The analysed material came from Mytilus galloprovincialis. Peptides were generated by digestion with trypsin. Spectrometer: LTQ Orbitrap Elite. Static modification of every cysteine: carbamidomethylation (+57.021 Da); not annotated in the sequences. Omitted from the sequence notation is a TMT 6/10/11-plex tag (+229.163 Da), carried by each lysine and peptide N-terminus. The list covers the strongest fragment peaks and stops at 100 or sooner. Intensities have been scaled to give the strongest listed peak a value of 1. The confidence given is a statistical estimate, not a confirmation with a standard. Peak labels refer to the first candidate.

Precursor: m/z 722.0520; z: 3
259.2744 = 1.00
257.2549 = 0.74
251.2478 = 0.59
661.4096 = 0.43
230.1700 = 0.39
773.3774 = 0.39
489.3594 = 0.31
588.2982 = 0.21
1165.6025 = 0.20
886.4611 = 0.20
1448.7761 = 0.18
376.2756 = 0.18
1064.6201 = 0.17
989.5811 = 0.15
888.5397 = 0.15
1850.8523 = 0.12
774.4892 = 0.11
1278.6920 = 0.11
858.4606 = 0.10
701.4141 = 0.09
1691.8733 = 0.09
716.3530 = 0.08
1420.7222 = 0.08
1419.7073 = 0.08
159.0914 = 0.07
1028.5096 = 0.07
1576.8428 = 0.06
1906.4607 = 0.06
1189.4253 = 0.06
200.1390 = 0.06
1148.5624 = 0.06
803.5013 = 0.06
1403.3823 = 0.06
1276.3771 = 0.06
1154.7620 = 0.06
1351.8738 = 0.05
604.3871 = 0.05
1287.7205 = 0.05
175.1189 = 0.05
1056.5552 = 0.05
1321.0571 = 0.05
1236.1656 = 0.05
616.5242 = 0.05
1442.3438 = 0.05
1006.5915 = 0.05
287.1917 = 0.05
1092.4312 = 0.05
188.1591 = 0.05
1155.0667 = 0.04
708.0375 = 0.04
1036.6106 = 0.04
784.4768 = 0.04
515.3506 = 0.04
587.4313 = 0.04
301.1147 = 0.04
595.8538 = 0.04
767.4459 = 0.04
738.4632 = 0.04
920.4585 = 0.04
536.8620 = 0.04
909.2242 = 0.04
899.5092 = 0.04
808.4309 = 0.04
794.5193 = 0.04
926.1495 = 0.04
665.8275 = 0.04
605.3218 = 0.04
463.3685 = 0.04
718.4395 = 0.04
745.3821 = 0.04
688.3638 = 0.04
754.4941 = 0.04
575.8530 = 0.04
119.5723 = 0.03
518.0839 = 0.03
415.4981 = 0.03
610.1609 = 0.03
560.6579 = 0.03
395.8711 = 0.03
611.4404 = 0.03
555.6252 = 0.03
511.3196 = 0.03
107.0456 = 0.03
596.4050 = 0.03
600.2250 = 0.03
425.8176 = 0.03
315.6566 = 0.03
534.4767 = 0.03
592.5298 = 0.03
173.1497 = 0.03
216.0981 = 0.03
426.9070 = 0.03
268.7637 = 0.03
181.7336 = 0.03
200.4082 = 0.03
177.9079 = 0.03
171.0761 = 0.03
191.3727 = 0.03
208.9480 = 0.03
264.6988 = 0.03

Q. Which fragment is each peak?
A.
- y1, 175.12
- y3, 661.41
- y4, 718.44
- y8, 1165.60
- y9, 1278.69
- y11, 1448.78
- y12, 1576.84
- y13, 1691.87
- b1, 287.19
- b3, 588.30
- b4, 716.35
- b5, 773.38
- b6, 886.46
- b8, 1056.56
- y2-NH3, 515.35
- y4-NH3, 701.41
- y8-NH3, 1148.56
- a4, 688.36
- a5, 745.38
- a6, 858.46
- internal DQG, 301.11
- imm W, 159.09
- cleaved tag, 230.17

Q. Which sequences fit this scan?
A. GWDQGLLGMCVGEKR (prob. 99%)

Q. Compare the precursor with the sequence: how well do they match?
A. The theoretical m/z is 722.0518, which gives an error of +0.3 ppm.

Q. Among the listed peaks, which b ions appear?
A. b1, b3, b4, b5, b6 and b8.